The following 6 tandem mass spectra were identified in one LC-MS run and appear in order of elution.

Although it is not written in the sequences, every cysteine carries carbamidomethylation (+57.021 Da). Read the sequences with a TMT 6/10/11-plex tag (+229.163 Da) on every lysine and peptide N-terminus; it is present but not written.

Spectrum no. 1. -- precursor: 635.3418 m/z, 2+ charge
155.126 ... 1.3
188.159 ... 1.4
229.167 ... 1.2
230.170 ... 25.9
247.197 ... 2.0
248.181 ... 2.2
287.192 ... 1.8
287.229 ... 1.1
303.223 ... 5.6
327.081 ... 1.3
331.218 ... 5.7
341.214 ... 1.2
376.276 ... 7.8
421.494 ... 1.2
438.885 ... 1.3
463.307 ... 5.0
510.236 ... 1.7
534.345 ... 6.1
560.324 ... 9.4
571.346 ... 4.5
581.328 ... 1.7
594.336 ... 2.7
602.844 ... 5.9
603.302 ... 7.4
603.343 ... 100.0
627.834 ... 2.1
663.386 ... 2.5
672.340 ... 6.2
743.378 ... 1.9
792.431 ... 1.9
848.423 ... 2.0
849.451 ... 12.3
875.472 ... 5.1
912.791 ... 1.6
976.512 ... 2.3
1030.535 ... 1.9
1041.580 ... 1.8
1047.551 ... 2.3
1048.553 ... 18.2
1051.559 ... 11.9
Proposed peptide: TM[Oxidation]EEASK
Confidence: 0.90
Chemical formula: C47[13C]8H94N10[15N]2O19S
Error: +0.2 ppm
Share of listed intensity explained: 62%
Annotated peaks: intact tag 230.170, a1 303.223, b1 331.218, y1 376.276, y2 463.307, y3 534.345, prec-CH4SO(2+) 603.343, y4 663.386, b4-CH4SO 672.340, b5-CH4SO 743.378, y5 792.431, y6-CH4SO 875.472

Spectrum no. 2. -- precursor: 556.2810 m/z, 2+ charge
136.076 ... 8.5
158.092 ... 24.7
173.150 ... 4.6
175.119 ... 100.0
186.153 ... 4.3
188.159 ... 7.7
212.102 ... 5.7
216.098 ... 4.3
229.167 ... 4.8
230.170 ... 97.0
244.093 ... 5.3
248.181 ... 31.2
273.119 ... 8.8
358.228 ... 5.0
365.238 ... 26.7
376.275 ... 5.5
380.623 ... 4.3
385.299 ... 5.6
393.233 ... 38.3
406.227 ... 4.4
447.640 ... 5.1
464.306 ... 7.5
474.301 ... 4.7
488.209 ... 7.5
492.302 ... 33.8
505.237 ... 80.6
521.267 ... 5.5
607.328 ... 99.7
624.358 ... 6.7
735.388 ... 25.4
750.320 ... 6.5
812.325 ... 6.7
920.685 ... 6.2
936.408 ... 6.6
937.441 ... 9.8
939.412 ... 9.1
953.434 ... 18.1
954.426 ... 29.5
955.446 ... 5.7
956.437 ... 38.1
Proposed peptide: YVDQSDR
Confidence: 0.95
Chemical formula: C44[13C]4H75N12[15N]O17
Error: -3.1 ppm
Share of listed intensity explained: 71%
Annotated peaks: imm(Y) 136.076, y1-NH3 158.092, y1 175.119, int QS 216.098, intact tag 230.170, int DQ 244.093, y2-NH3 273.119, a1 365.238, b1 393.233, a2 464.306, y4-NH3 488.209, b2 492.302, y4 505.237, b3 607.328, b4 735.388, b6 937.441

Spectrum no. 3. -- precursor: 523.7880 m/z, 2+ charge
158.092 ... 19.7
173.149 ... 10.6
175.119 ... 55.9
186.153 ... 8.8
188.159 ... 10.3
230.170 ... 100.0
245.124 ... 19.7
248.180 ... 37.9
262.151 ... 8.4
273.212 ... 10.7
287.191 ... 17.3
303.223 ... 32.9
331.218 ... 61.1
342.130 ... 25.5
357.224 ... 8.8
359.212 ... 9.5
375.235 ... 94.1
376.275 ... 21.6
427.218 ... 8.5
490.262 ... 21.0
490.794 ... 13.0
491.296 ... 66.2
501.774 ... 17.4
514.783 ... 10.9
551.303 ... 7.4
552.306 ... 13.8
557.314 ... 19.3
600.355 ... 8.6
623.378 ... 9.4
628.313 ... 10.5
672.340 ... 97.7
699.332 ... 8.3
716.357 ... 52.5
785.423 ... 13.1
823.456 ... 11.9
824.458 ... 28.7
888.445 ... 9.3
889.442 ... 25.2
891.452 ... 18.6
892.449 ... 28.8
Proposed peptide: TPEDLSR
Confidence: 0.99
Chemical formula: C41[13C]4H76N11[15N]O16
Error: +0.7 ppm
Share of listed intensity explained: 62%
Annotated peaks: y1-NH3 158.092, y1 175.119, intact tag 230.170, y2-NH3 245.124, y2 262.151, a1 303.223, b1 331.218, int PED 342.130, y3-H2O 357.224, y3 375.235, y4 490.262, prec-H2O(2+) 514.783, b3 557.314, b4 672.340, y6-NH3 699.332, y6 716.357, b5 785.423

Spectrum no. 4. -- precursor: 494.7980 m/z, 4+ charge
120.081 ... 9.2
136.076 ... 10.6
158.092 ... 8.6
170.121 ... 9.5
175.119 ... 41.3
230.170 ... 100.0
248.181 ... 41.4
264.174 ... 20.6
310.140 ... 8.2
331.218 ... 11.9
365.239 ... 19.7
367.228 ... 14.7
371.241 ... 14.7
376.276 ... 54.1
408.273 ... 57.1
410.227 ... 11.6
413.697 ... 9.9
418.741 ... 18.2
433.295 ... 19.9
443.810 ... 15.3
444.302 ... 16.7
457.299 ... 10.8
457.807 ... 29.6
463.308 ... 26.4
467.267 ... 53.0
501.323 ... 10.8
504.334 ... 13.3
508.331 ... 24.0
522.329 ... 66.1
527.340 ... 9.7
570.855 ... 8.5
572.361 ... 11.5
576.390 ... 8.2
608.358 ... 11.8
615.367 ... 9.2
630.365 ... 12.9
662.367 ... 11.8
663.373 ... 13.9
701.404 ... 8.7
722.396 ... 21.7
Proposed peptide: KVEVEPPPDRPVR
Confidence: 0.99
Chemical formula: C83[13C]8H152N22[15N]2O24
Error: +0.4 ppm
Share of listed intensity explained: 54%
Annotated peaks: y1-NH3 158.092, y1 175.119, intact tag 230.170, y4(2+) 264.174, int PPD 310.140, y3 371.241, b3(2+) 408.273, y7-NH3(2+) 410.227, y7(2+) 418.741, b4(2+) 457.807, y8(2+) 467.267, b5(2+) 522.329, y4 527.340, b6(2+) 570.855, y6-NH3 722.396

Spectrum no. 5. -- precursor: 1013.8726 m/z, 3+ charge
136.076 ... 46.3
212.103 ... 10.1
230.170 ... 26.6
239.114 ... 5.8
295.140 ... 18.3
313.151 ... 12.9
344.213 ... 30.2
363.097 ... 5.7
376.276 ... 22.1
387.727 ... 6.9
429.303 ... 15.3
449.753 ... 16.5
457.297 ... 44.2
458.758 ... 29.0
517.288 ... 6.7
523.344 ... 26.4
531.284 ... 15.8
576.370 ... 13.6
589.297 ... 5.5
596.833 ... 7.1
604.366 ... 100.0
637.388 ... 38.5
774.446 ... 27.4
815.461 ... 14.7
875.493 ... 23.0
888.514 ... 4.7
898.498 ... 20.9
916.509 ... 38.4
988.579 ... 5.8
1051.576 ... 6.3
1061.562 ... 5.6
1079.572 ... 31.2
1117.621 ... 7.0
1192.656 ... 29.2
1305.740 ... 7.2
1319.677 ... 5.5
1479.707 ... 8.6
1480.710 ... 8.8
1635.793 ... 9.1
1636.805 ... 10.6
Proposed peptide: NLFPNTYLIVGVCSDELTHNFK
Confidence: 0.99
Chemical formula: C133[13C]8H217N31[15N]2O39S
Error: +0.6 ppm
Share of listed intensity explained: 90%
Annotated peaks: imm(Y) 136.076, int PN 212.103, intact tag 230.170, int TH 239.114, int PNT-H2O 295.140, int PNT 313.151, b1 344.213, int CSD 363.097, y1 376.276, y4(2+) 387.727, a2 429.303, b2 457.297, y2 523.344, a3 576.370, int PNTYL 589.297, b3 604.366, y3 637.388, y4 774.446, b5 815.461, y5 875.493, a6 888.514, b6-H2O 898.498, b6 916.509, y6 988.579, a7 1051.576, b7-H2O 1061.562, b7 1079.572, y7 1117.621, b8 1192.656, b9 1305.740, y9 1319.677, y10 1479.707, y10 iso1 1480.710, y12 1635.793, y12 iso1 1636.805

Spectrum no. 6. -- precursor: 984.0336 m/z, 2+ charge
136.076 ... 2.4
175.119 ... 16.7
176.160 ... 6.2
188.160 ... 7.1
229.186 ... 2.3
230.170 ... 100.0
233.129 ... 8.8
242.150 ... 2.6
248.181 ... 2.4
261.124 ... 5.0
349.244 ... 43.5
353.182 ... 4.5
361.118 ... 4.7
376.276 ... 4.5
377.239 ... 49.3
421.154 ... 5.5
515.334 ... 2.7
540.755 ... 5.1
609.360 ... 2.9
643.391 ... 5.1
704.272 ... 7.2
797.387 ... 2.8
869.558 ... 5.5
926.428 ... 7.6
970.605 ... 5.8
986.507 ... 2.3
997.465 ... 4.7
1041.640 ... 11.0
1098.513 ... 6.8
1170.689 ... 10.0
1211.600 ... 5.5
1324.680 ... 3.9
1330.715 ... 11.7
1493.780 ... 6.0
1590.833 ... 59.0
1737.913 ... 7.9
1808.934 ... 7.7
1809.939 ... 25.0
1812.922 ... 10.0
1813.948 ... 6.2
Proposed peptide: FPYCEATLLQQLVR
Confidence: 0.99
Chemical formula: C87[13C]4H144N21[15N]O24S
Error: -1.1 ppm
Share of listed intensity explained: 80%
Annotated peaks: imm(Y) 136.076, y1 175.119, intact tag 230.170, int PY-CO 233.129, int LQ 242.150, int PY 261.124, a1 349.244, int CEA 361.118, b1 377.239, int PYC 421.154, y4 515.334, a3 609.360, y5 643.391, b4 797.387, y7 869.558, b5 926.428, y8 970.605, b6 997.465, y9 1041.640, b7 1098.513, y10 1170.689, b8 1211.600, b9 1324.680, y11 1330.715, y12 1493.780, y13 1590.833

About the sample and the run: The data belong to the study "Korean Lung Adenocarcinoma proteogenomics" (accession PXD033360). The material is from Homo sapiens. Proteogenomic study of lung adenocarcinoma in never-smokers lacking EGFR and ALK alterations, integrating genome, transcriptome and TMT-based proteome and phosphoproteome of tumors and adjacent normal tissue. Tumors were classified into proliferation, immune, angiogenesis and metabolism subgroups with distinct outcomes. Each run is one high-pH fraction of a TMT 10-plex set mixing several patients' samples. Sample conditions: material: lung tissue; clinical group: never-smoker lung adenocarcinoma without EGFR or ALK alteration; extract: tryptic peptides, high-pH reversed-phase fraction, global proteome; fraction: 19. The proteins underwent trypsin digestion. Acquisition: HCD on Q Exactive.